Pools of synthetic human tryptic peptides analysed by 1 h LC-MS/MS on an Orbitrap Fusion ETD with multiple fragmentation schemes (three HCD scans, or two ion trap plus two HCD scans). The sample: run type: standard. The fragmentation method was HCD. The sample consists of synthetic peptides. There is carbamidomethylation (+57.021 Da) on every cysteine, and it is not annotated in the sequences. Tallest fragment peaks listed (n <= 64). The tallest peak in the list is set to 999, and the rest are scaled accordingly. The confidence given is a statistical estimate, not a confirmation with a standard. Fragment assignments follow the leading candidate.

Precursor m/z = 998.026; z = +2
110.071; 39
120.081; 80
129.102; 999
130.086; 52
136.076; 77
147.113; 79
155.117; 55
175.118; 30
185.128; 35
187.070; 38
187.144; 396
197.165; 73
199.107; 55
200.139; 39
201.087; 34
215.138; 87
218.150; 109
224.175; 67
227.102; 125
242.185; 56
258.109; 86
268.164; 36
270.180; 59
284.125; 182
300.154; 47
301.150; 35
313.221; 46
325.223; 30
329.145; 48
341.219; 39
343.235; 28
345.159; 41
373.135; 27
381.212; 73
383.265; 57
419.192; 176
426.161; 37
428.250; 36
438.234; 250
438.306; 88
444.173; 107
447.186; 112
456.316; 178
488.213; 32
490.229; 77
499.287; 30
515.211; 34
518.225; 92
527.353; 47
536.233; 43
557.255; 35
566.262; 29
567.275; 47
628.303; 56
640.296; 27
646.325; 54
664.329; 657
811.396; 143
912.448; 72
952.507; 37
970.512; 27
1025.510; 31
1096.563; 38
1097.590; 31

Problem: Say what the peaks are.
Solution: 120.08 = Imm-F | 129.10 = y1-H2O | 130.09 = y1-NH3 | 136.08 = Imm-Y | 147.11 = y1 | 185.13 = internal LA | 187.07 = internal AD | 187.14 = a2 | 199.11 = internal PE-CO | 200.14 = y2-H2O | 201.09 = internal EA | 215.14 = b2 | 218.15 = y2 | 227.10 = internal PE | 242.19 = internal IK | 258.11 = internal ADA | 284.13 = internal PEG | 300.15 = internal LAD | 313.22 = internal KLA | 325.22 = b3-H2O | 329.15 = internal AGEA | 343.24 = b3 | 373.14 = internal DAGE | 381.21 = y3 | 428.25 = internal KLAD | 438.23 = y4 | 438.31 = b4-H2O | 447.19 = internal PEGY | 456.32 = b4 | 518.23 = internal PEGYA | 527.35 = b5 | 567.28 = y5 | 646.33 = y6-H2O | 664.33 = y6 | 811.40 = y7 | 912.45 = y8 | 952.51 = b10-H2O | 970.51 = b10 | 1096.56 = y10

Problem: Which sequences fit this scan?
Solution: TIKLADAGEALTFPEGYAK
P(correct): 99%

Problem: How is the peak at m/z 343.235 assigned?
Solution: That's b3 at m/z 343.235, in other words the first 3 residues (TIK), charge 1+.